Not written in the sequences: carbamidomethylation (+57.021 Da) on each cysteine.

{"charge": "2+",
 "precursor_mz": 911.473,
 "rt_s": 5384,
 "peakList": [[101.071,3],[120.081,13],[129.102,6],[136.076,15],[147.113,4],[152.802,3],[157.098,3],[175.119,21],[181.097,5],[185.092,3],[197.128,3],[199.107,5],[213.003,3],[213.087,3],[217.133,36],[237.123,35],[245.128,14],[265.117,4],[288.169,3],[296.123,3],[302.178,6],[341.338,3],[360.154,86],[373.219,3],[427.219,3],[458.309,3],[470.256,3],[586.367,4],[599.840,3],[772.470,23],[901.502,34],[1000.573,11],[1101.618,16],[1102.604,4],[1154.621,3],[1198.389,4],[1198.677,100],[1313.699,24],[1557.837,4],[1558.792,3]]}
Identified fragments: 101.07 immonium Q | 120.08 immonium F | 136.08 immonium Y | 175.12 y1 | 181.10 internal-PT-H2O | 185.09 internal-DP-CO | 199.11 internal-PT | 213.09 internal-DP | 217.13 internal-PF-CO | 237.12 a2 | 245.13 internal-PF | 265.12 b2 | 360.15 internal-PFD | 427.22 internal-PTVE | 458.31 y4 | 586.37 y5 | 599.84 y11^2 | 772.47 y7 | 901.50 y8 | 1000.57 y9 | 1101.62 y10 | 1198.68 y11 | 1313.70 y12 | 1557.84 y14
Putative IDs:
- TYPFDPTVESVQVALR: very strong
Mods: none
Molecular formula: C83H128N20O26
Theoretical neutral mass: 1820.9309 Da
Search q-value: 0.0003
Residues the ladder does not order: T1-Y2, P3-F4, S10-V11, V13-L15

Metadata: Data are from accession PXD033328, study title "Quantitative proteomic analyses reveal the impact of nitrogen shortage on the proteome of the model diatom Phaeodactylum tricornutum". Sampled organism(s): Phaeodactylum tricornutum. The sample: strain: Pt1 CCMP2561; material: cells; time: 7 days. The protease here was trypsin. Measured on Q Exactive HF (HCD).